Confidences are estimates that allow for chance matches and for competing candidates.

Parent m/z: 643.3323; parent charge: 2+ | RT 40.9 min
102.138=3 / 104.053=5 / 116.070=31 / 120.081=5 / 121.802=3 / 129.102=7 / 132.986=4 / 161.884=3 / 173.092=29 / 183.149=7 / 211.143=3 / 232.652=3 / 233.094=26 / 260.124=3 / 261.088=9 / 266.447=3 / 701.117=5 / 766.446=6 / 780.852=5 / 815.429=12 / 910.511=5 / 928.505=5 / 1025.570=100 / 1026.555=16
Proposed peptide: MEPLGRQLTSGP
Confidence: almost certain, 99%
Elemental formula: C54H92N16O18S
Monoisotopic mass: 1284.6496 Da
Error: +0.3 ppm
Explained intensity: 85%
Cleavages seen: 6 of 11
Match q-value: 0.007
Source protein: Alpha-2-antiplasmin (SERPINF2, P08697)
Location: 28-39
Observed mass: 1284.650 Da
Annotation:
102.138=3 ? / 104.053=5 Imm-M / 116.070=31 y1 / 120.081=5 ? / 121.802=3 ? / 129.102=7 ? / 132.986=4 ? / 161.884=3 ? / 173.092=29 y2 / 183.149=7 int(PL-CO) / 211.143=3 int(PL) / 232.652=3 ? / 233.094=26 a2 / 260.124=3 y3 / 261.088=9 b2 / 266.447=3 ? / 701.117=5 ? / 766.446=6 ? / 780.852=5 ? / 815.429=12 y8 / 910.511=5 y9-H2O / 928.505=5 y9 / 1025.570=100 y10 / 1026.555=16 b9

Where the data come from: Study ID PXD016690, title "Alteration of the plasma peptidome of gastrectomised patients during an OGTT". The specimen is from Homo sapiens. Sample preparation did not include digestion with a protease. Spectrometer: Q Exactive.